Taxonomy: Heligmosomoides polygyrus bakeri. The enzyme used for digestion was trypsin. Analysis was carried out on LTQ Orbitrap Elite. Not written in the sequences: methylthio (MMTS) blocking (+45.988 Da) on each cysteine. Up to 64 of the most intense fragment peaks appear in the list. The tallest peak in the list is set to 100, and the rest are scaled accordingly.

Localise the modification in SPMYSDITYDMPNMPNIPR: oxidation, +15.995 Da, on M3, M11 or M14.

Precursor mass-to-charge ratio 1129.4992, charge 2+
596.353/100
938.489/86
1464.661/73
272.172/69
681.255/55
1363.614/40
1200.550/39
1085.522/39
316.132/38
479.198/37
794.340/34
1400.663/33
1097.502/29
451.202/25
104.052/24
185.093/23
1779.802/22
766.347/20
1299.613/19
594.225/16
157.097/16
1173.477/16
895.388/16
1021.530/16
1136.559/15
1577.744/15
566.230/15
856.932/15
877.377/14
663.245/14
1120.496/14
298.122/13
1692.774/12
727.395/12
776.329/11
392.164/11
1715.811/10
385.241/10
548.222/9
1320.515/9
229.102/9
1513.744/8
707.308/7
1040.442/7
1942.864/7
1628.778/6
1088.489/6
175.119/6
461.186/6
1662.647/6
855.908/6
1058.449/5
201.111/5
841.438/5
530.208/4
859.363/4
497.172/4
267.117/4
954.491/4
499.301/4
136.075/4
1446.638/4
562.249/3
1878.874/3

The site that agrees with y6 at 727.395, y8 at 938.489 and b11 at 1320.515 is M11 and not M14. Supporting ion data: b6 at 681.255, y11 at 1363.614 and y12 at 1464.661. Fit: M11, not M3. M11 bears the modification, and the peptide is SPMYSDITYDM(+15.99)PNMPNIPR.

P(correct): 99%
Matched peaks:
175.119,y1
272.172,y2
499.301,y4
596.353,y5
727.395,y6
841.438,y7
938.489,y8
1085.522,y9
1200.550,y10
1363.614,y11
1464.661,y12
1577.744,y13
1692.774,y14
1779.802,y15
1942.864,y16
185.093,b2
316.132,b3
479.198,b4
566.230,b5
681.255,b6
794.340,b7
895.388,b8
1058.449,b9
1173.477,b10
1320.515,b11
1662.647,b14
1021.530,y9-CH4SO
1136.559,y10-CH4SO
1299.613,y11-CH4SO
1400.663,y12-CH4SO
1446.638,y12-H2O
1513.744,y13-CH4SO
1628.778,y14-CH4SO
1715.811,y15-CH4SO
1878.874,y16-CH4SO
298.122,b3-H2O
461.186,b4-H2O
548.222,b5-H2O
663.245,b6-H2O
776.329,b7-H2O
877.377,b8-H2O
1040.442,b9-H2O
157.097,a2
451.202,a4
766.347,a7
1097.502,precursor-CH4SO++
1120.496,precursor-H2O++
229.102,internal PM
392.164,internal PMY
497.172,internal MYSD
594.225,internal PMYSD
707.308,internal PMYSDI
104.052,M immonium
136.075,Y immonium